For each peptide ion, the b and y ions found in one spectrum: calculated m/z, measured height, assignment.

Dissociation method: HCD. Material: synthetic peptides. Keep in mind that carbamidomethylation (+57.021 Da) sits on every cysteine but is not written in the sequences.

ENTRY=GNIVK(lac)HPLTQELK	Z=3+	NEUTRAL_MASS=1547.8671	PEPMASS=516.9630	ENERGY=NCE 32
# ProductMz,Rel. Int.,label
828.48,1000,y7
583.33,764,y9++
172.07,677,b2
147.11,588,y1
689.41,466,y11++
632.87,416,y10++
483.27,347,y8++
260.20,339,y2
285.16,302,b3
965.54,212,y8
584.34,159,b5
618.35,158,y5
731.43,136,y6
414.74,83,y7++
466.27,28,b8++
1032.58,27,b9

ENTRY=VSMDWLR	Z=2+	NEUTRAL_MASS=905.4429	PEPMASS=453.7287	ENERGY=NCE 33
# ProductMz,Rel. Int.,label
807.38,1000,y6
474.28,601,y3
720.35,535,y5
589.31,432,y4
175.12,399,y1
187.11,180,b2
288.20,122,y2

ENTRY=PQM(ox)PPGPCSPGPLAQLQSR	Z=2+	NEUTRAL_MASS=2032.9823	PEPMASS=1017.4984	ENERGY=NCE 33
# ProductMz,Rel. Int.,label
226.12,1000,b2
1066.60,991,y10
373.15,819,b3
1467.74,518,y14
1153.63,308,y11
175.12,234,y1
702.39,195,y6
912.53,154,y8
262.15,141,y2
969.55,140,y9
734.37,125,y14++
631.35,121,y5
390.21,74,y3
503.29,73,y4
533.80,68,y10++
470.21,67,b4

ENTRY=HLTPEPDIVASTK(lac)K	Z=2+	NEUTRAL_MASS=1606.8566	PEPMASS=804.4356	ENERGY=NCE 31
# ProductMz,Rel. Int.,label
251.15,1000,b2
352.20,441,b3
1256.67,274,y11
147.11,182,y1
1357.72,160,y12
679.36,135,y12++
535.31,128,y4
790.37,119,b7
347.23,114,y2
1030.58,107,y9
818.50,103,y7
705.41,75,y6
903.46,70,b8
606.35,67,y5
1160.59,48,b11
452.23,40,b8++
628.84,39,y11++
1159.62,23,y10
675.35,12,b6
1261.64,11,b12

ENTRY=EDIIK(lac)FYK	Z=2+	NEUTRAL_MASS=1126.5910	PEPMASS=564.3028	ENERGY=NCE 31
# ProductMz,Rel. Int.,label
657.36,1000,y4
147.11,518,y1
770.44,513,y5
457.24,434,y3
245.08,416,b2
310.18,344,y2
883.53,166,y6
358.16,138,b3
329.18,81,y4++
998.56,58,y7
385.73,28,y5++
671.36,27,b5
491.25,11,b7++

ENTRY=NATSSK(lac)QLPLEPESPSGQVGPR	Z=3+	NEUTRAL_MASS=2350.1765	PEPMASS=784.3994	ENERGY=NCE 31
# ProductMz,Rel. Int.,label
1110.55,1000,y11
884.46,879,y9
797.43,767,y8
555.78,651,y11++
902.46,496,b8
175.12,414,y1
329.19,282,y3
789.37,169,b7
442.73,167,y9++
399.22,140,y8++
1013.50,139,y10
186.09,129,b2
272.17,127,y2
725.37,117,y14++
1241.64,111,b11
613.34,92,y6
428.26,89,y4
451.73,76,b8++
620.30,65,y12++
999.51,65,b9
1239.60,50,y12
500.26,46,b9++
287.14,35,b3
1449.73,32,y14
556.32,25,y5
1467.73,21,b13
350.69,17,y7++
781.91,15,y15++
507.25,13,y10++
661.32,12,b6

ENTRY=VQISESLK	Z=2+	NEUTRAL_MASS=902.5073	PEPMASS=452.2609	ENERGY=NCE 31
# ProductMz,Rel. Int.,label
676.39,1000,y6
147.11,502,y1
347.23,446,y3
228.13,219,b2
476.27,88,y4
563.30,39,y5
428.25,38,b4
644.33,32,b6
260.20,27,y2
338.70,15,y6++
804.45,15,y7

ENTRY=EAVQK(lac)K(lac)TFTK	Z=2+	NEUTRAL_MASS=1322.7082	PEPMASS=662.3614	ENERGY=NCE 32
# ProductMz,Rel. Int.,label
201.09,1000,b2
896.51,814,y6
696.39,704,y5
1024.57,626,y7
496.28,620,y4
147.11,466,y1
395.23,388,y3
248.16,331,y2
512.79,253,y7++
300.16,237,b3
562.32,233,y8++
1123.64,144,y8
628.33,86,b5
448.76,40,y6++
348.70,30,y5++
597.84,28,y9++
1194.67,26,y9
828.45,4,b6

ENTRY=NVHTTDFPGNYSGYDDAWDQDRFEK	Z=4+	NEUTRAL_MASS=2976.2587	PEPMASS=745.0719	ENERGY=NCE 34
# ProductMz,Rel. Int.,label
815.37,1000,b7
668.30,801,b6
866.37,657,y14++
822.85,576,y13++
937.44,469,y7
1123.52,443,y8
822.41,359,y6
147.11,341,y1
351.18,315,b3
1194.55,288,y9
1083.49,256,b10
579.32,216,y4
655.29,202,y10++
452.23,195,b4
969.44,172,b9
947.90,164,y15++
1424.61,162,y11
712.81,154,y11++
1309.58,154,y10
694.35,131,y5
794.34,126,y12++
597.78,117,y9++
1004.92,117,y16++
423.22,97,y3
623.78,73,b11++
1587.67,67,y12
1644.69,62,y13
456.71,52,b8++
214.12,49,b2
562.26,49,y8++
469.22,45,y7++